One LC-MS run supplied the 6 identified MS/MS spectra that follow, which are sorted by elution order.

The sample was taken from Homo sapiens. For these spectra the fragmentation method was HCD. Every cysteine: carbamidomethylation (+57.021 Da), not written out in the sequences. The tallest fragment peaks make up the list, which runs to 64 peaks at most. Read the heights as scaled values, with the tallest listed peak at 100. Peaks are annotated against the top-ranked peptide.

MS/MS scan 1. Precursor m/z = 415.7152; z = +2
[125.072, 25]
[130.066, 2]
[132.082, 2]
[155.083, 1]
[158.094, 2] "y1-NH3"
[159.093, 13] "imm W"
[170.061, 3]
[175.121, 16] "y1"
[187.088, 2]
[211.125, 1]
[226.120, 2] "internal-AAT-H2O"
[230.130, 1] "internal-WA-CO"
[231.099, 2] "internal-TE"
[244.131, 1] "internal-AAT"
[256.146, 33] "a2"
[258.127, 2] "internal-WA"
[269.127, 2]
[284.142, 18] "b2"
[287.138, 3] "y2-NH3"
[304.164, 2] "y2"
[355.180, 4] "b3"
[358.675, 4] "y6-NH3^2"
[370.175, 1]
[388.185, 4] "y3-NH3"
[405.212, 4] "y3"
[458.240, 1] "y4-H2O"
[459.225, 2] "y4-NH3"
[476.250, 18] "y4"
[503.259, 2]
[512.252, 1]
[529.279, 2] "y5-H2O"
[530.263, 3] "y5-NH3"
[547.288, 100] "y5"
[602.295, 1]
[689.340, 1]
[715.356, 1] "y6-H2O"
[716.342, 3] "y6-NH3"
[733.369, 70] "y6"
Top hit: PWAATER
Posterior probability: 99%
Runners-up: n/a
Formula: C37H55N11O11 | Precursor error: +9.1 ppm | Organism: Homo sapiens

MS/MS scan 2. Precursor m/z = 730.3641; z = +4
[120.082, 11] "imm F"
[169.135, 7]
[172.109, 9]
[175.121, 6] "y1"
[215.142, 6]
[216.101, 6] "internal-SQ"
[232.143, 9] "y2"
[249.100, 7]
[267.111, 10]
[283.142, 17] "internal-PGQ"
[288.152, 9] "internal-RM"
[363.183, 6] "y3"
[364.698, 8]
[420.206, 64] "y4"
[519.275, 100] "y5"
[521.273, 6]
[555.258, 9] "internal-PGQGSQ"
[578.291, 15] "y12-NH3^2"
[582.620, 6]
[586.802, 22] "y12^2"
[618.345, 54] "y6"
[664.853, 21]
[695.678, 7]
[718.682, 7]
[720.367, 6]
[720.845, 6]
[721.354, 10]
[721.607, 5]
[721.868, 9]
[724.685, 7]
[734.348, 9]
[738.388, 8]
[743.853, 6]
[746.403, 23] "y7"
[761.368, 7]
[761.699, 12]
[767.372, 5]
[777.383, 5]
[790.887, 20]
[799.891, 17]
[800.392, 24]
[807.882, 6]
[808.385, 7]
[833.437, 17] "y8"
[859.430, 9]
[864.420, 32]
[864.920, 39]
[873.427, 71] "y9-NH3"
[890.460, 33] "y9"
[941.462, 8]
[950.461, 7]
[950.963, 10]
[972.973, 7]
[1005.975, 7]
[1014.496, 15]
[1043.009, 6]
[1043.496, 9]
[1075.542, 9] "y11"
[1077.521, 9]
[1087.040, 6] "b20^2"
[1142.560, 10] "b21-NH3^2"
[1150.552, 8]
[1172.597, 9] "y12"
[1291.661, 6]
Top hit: ATERRMPGQCSVLLFPGQGSQVVGMGR
Posterior probability: 90%
Runners-up: n/a
Formula: C122H204N40O37S3 | Precursor error: -6.9 ppm | Organism: Homo sapiens

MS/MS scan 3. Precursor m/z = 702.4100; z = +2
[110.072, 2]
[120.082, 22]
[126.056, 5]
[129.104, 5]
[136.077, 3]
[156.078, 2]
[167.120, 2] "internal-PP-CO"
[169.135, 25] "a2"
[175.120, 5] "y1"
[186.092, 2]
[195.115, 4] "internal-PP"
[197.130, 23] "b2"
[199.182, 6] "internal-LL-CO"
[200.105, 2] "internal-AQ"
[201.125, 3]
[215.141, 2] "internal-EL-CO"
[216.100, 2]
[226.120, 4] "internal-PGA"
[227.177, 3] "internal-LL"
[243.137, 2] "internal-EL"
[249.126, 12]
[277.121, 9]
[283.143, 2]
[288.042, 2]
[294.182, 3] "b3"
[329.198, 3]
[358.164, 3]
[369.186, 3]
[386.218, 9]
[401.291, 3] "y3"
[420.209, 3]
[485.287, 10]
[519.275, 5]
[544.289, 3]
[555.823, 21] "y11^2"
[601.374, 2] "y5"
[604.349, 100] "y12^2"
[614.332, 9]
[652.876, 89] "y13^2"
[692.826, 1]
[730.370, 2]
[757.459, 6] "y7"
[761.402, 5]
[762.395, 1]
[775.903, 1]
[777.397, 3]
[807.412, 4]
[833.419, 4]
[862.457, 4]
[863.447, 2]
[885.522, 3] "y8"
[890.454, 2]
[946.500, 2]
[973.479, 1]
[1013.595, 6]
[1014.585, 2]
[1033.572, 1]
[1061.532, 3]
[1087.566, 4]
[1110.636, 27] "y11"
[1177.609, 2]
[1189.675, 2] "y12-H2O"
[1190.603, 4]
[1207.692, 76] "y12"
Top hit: VPPPGAQGVAELLR
Posterior probability: 99%
Runners-up: n/a
Formula: C63H106N18O18 | Precursor error: +8.7 ppm | Organism: Homo sapiens

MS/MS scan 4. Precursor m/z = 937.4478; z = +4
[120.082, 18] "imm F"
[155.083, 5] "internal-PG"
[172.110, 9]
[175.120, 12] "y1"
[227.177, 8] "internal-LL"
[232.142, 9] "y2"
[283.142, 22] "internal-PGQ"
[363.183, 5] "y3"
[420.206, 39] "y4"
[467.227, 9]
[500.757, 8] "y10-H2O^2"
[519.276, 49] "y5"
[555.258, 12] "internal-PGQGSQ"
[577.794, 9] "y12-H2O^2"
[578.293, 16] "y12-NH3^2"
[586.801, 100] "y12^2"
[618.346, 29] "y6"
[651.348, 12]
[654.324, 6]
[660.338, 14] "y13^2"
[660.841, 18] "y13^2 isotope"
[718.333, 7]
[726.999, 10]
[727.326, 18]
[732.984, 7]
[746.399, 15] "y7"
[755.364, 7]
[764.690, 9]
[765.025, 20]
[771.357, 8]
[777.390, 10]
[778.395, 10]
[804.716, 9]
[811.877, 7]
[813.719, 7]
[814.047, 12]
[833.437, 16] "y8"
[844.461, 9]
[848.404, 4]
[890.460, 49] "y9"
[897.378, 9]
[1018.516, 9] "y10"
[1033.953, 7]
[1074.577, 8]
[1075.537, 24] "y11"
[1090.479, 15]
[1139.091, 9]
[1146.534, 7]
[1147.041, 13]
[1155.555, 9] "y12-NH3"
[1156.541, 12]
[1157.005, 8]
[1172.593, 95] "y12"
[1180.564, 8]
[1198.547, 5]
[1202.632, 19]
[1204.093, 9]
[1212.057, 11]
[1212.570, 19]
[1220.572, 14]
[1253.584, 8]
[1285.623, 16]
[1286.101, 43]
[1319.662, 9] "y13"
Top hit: EEEAPWAATERRM(ox)PGQCSVLLFPGQGSQVVGMGR
Posterior probability: 90%
Runners-up: n/a
Formula: C159H252N48O51S3 | Precursor error: -3.8 ppm | Organism: Homo sapiens

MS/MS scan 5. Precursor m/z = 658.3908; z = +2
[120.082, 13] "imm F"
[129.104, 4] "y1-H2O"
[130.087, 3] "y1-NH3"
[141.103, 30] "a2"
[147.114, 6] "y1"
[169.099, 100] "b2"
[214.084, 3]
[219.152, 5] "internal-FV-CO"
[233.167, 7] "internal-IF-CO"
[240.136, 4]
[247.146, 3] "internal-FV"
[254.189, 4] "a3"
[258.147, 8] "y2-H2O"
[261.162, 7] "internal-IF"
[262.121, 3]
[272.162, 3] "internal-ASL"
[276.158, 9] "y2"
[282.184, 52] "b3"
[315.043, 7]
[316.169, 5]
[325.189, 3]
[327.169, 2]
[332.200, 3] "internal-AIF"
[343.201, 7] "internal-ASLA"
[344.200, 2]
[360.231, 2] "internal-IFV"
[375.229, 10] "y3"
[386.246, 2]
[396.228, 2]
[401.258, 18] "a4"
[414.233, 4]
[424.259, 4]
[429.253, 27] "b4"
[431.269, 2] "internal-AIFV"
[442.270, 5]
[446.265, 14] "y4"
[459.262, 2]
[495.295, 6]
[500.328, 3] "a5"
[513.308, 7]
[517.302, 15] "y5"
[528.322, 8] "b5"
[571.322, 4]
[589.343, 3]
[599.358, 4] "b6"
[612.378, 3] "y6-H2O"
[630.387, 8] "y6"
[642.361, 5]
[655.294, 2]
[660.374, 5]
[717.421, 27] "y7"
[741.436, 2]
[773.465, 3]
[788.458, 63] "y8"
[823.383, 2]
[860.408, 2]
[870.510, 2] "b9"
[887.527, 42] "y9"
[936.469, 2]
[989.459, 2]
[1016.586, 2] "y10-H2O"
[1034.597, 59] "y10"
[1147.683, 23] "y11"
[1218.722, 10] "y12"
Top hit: PAIFVASLAAVEK
Posterior probability: 99%
Runners-up: n/a
Formula: C62H102N14O17 | Precursor error: +9.3 ppm | Organism: Homo sapiens

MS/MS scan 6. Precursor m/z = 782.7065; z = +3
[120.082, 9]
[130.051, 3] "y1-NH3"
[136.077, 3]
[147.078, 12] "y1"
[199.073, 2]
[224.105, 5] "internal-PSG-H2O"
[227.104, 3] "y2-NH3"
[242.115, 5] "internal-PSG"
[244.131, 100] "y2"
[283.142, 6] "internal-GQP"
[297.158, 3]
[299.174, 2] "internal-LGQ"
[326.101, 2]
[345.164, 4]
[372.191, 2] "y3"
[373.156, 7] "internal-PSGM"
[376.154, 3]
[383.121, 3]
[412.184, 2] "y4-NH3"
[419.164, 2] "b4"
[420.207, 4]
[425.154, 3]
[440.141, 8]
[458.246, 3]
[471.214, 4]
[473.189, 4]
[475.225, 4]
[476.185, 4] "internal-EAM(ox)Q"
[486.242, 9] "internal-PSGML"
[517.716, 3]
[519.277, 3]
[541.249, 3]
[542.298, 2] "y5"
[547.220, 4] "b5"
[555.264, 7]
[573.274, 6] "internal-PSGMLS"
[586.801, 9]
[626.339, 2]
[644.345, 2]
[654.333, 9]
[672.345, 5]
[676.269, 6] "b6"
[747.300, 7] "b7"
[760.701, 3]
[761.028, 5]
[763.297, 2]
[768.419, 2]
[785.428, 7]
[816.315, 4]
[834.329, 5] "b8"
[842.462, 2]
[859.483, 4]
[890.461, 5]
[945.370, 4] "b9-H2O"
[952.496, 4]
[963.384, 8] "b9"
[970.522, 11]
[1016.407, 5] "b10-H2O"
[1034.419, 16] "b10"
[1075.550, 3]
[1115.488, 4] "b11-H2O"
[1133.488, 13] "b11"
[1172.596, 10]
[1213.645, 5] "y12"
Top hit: AEAM(ox)QEASEAVPSGMLSVLGQPQ
Posterior probability: 99%
Runners-up: n/a
Formula: C97H160N26O37S2 | Precursor error: +4.2 ppm | Organism: Homo sapiens